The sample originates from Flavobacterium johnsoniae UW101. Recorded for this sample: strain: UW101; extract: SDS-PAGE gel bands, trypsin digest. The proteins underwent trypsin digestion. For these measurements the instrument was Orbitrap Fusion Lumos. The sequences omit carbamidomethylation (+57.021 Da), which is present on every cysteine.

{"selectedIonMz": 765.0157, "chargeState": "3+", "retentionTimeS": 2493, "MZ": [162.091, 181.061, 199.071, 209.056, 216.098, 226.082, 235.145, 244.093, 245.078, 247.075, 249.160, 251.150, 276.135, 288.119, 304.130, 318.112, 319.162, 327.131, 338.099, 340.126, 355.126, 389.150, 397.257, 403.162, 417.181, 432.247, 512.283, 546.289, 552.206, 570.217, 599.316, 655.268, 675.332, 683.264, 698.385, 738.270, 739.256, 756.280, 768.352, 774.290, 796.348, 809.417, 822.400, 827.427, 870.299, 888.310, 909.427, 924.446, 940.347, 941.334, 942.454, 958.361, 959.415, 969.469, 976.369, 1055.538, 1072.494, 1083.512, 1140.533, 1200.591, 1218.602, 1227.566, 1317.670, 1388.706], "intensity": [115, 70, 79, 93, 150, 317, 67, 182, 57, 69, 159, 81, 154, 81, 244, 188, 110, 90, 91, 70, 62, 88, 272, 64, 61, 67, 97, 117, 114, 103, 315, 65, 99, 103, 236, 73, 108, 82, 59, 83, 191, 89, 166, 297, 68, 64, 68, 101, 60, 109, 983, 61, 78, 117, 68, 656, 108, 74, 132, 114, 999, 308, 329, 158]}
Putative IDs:
1. ENENTADMAVYIDEVSDHLK (very high)
Mods: none; Chemical formula: C96H149N25O38S; Precursor error: +1.6 ppm; Share of listed intensity explained: 64%; Bonds covered: 12 of 19; Protein: Candidate beta-glycosidase glycoside hydrolase family 5 (Fjoh_1905, A5FIN0); Residues: 632-651; Protein's organism: Flavobacterium johnsoniae; Precursor neutral mass: 2292.025 Da
Marked peaks: a2 216.098; b2-H2O 226.082; b2 244.093; int(DE) 245.078; int(DM) 247.075; int(HL) 251.150; int(TAD) 288.119; int(ADM) 318.112; int(SDH) 340.126; b3-H2O 355.126; int(ADMA) 389.150; y3 397.257; int(DMAV) 417.181; y4 512.283; b5-H2O 570.217; y5 599.316; y6 698.385; b7-H2O 756.280; b7 774.290; y7-H2O 809.417; y7 827.427; b8-NH3 888.310; y8-H2O 924.446; y8 942.454; b9-H2O 958.361; b9 976.369; y9 1055.538; y10-H2O 1200.591; y10 1218.602; y11 1317.670; y12 1388.706